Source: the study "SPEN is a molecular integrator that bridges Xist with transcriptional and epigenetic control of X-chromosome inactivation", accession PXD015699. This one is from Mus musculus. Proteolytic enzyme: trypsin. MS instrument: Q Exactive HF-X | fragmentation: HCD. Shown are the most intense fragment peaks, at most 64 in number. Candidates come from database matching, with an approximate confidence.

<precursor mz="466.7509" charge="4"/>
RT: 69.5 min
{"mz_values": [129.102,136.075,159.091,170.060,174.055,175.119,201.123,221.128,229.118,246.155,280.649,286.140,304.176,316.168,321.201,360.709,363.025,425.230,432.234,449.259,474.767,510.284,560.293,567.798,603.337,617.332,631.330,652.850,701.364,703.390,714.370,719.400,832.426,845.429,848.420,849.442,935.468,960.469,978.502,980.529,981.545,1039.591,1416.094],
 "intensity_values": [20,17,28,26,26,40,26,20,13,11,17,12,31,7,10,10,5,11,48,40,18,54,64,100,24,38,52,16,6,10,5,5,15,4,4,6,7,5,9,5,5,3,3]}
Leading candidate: RFQQAVDAVEEFLRR
Confidence: 99%
Monoisotopic mass: 1862.9751 Da
Precursor mass error: -0.3 ppm
Matched intensity: 70%
Backbone bonds with an ion: 10 of 14
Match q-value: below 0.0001
Annotated peaks: [(175.119, "y1"), (360.709, "y5^2+"), (425.230, "y6^2+"), (474.767, "y7^2+"), (510.284, "y8^2+"), (567.798, "y9^2+"), (617.332, "y10^2+"), (652.850, "y11^2+"), (304.176, "b2"), (432.234, "b3"), (560.293, "b4"), (280.649, "b4^2+"), (631.330, "b5"), (316.168, "b5^2+"), (845.429, "b7"), (703.390, "y5-NH3"), (832.426, "y6-NH3"), (603.337, "a5"), (201.123, "int(VE-CO)"), (229.118, "int(VE)"), (286.140, "int(AVD)")]